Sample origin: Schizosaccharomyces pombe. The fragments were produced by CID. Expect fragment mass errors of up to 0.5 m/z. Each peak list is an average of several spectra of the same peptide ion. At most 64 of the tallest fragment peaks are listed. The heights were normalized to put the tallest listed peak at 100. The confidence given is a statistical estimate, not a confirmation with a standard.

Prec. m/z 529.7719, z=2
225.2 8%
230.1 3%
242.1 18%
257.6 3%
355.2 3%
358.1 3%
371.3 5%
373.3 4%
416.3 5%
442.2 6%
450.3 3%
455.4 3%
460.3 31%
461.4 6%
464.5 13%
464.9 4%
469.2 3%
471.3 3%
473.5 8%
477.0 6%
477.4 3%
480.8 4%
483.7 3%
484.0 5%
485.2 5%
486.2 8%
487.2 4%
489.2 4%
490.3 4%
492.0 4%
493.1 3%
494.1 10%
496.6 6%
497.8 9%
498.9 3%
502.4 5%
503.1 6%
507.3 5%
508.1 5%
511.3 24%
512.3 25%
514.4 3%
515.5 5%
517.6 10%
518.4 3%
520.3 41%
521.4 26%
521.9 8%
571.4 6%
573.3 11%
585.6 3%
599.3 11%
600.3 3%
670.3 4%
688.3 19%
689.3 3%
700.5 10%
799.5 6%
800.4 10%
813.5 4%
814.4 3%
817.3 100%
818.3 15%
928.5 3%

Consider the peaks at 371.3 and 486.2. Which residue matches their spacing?
A gap of 114.9 fits aspartate (D), residue mass 115.0.

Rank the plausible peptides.
IQEDIPSEK
Reliability: high, 99%
Other possibilities: none in contention

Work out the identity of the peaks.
{"460.3": "y4", "573.3": "y5", "688.3": "y6", "817.3": "y7", "473.5": "y8^2", "242.1": "b2", "371.3": "b3", "486.2": "b4", "599.3": "b5", "442.2": "y4-H2O", "670.3": "y6-H2O", "800.4": "y7-NH3", "928.5": "y8-NH3", "225.2": "b2-NH3", "469.2": "b4-NH3", "520.3": "p-H2O^2", "461.4": "y4 13C", "600.3": "b5 13C", "689.3": "y6 13C", "818.3": "y7 13C"}

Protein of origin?
Protein OS-9 homolog (yos9, Q9UTC8), residues 260 to 268.

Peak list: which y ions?
y4, y5, y6, y7 and y8.

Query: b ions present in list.
b2, b3, b4 and b5.